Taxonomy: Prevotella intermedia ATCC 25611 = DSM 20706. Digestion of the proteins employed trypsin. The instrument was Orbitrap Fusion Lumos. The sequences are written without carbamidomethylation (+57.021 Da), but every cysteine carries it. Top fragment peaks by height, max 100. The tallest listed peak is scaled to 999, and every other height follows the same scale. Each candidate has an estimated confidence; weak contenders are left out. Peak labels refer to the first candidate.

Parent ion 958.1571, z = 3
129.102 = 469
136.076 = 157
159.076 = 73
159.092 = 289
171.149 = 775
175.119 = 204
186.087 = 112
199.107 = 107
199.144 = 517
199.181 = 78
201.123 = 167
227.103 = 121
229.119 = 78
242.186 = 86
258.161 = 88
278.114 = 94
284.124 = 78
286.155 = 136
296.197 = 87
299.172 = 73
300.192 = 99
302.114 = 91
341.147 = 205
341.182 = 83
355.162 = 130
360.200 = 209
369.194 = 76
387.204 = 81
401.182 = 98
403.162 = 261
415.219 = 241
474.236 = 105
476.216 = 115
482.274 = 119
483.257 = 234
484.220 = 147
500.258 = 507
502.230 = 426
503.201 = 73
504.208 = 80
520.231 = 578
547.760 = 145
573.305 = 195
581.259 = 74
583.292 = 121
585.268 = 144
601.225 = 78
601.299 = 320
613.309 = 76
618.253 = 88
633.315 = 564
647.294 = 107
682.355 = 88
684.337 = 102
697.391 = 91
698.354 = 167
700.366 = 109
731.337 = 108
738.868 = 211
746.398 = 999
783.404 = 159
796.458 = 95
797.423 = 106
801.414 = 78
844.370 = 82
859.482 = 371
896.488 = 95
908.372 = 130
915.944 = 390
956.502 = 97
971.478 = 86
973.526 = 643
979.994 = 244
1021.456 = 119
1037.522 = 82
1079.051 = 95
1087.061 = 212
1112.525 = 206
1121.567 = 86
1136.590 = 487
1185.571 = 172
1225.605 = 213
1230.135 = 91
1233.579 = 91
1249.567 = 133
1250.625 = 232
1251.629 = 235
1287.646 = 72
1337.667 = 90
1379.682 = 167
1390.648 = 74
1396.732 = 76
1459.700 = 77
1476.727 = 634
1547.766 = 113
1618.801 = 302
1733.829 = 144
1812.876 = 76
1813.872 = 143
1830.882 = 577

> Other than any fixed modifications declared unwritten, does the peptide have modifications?
Yes. The peptide carries the following: deamidation on N11.

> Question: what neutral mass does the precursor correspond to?
In daltons, 2871.449, from (m/z − 1.00728) × 3.

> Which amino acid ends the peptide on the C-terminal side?
That is arginine (R).

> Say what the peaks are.
y(1) +R (175.12), y(3) +GQ (360.20), y(4) +C (520.23), y(5) +I (633.32), y(6) +L (746.40), y(7) +I (859.48), y(8) +N (973.53), y(9) +Y (1136.59), y(10) +N (1250.63), y(11) +E (1379.68), y(12) +P (1476.73), y(12)(2+) (738.87), y(13) +A (1547.77), y(14) +A (1618.80), y(15) +N[Deamidated] (1733.83), y(16) +P (1830.88), y(16)(2+) (915.94), y(17)(2+) +K (979.99), y(19)(2+) +TI (1087.06), y(23)(2+) (1337.67), b(2) +VV (199.14), b(3) +T (300.19), b(4) +D (415.22), b(5) +W (601.30), b(6) +V (700.37), b(7) +T (801.41), y(2)-NH3 (286.16), y(4)-NH3 (503.20), y(8)-NH3 (956.50), y(12)-NH3 (1459.70), y(16)-H2O (1812.88), y(17)-NH3(2+) (971.48), b(5)-H2O (583.29), b(6)-H2O (682.36), b(7)-H2O (783.40), b(8)-H2O (896.49), a(2) (171.15), a(5) (573.31), internal GQ (186.09), internal PE-CO (199.11), internal VT (201.12), internal PE (227.10), internal IK (242.19), internal NY (278.11), internal PN[Deamidated]A (284.12), internal DW (302.11), internal PEN (341.15), internal KPN[Deamidated] (341.18), internal PN[Deamidated]AA (355.16), internal WVT-H2O (369.19), internal WVT (387.20), internal DWV (401.18), internal TDW (403.16), internal VTDW (502.23), internal PENY (504.21), internal PN[Deamidated]AAPE (581.26), internal PENYN (618.25), internal PENYNI (731.34), imm. Y (136.08), imm. W (159.09), y(10) M+1 (1251.63), y(16)-H2O M+1 (1813.87)

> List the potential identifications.
VVTDWVTIKPN[Deamidated]AAPENYNILICGQR, 99%